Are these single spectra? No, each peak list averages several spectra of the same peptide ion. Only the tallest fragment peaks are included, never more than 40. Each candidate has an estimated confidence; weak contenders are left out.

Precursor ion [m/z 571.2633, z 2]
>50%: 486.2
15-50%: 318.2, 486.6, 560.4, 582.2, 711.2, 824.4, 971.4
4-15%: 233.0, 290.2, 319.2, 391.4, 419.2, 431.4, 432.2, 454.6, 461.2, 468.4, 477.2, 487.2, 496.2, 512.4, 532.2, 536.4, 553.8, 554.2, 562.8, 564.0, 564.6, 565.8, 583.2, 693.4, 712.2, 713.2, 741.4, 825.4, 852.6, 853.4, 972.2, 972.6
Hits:
  AVM(ox)IEYEDR, 99%
PTMs: oxidation on M3
Formula: C48H76N12O18S
Share of listed intensity explained: 64%
From protein: Piwi-like protein 1 (piwil1, Q8UVX0)
Organism: Danio rerio
Fragment assignments:
419.2  y3
582.2  y4
711.2  y5
824.4  y6
971.4  y7
486.2  y7(2+)
318.2  b3
431.4  b4
560.4  b5
693.4  y5-18
532.2  a5
290.2  y2 or a3
583.2  y4 isotope
712.2  y5 isotope
825.4  y6 isotope

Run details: The sample was sourced from Danio rerio. Precursor fragmentation: CID. The fragment scans are low resolution (about ±0.5 m/z).